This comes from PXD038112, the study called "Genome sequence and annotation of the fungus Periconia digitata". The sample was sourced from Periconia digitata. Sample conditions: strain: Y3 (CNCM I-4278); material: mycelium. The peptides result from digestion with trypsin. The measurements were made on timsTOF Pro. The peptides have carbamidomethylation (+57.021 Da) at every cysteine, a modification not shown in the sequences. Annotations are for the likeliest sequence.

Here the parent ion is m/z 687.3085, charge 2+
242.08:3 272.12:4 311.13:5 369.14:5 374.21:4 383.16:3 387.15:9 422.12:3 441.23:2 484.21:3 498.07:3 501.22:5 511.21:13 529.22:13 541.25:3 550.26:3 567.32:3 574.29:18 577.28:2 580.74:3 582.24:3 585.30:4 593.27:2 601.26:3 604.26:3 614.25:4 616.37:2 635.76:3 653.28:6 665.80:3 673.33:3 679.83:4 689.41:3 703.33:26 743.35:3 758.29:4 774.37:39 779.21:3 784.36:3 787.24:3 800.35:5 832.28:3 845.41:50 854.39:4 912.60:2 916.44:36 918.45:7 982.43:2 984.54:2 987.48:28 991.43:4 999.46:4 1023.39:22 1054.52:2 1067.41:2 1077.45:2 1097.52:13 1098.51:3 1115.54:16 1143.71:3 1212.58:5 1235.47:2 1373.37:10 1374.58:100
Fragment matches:
374.21,y3
574.29,y5
703.33,y6
774.37,y7
845.41,y8
916.44,y9
987.48,y10
1115.54,y11
387.15,b3
529.22,b5
800.35,b8
1097.52,y11-H2O
1098.51,y11-NH3
369.14,b3-H2O
511.21,b5-H2O
582.24,b6-H2O
653.28,b7-H2O
Candidates: {"EEQAAAAEAEAQR": 0.99}
Elemental formula: C54H88N18O24
Calculated mass: 1372.6219 Da
Error: -14.1 ppm
Matched intensity: 52%
Bond coverage: 8 of 12
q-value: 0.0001
Measured neutral mass: 1372.602 Da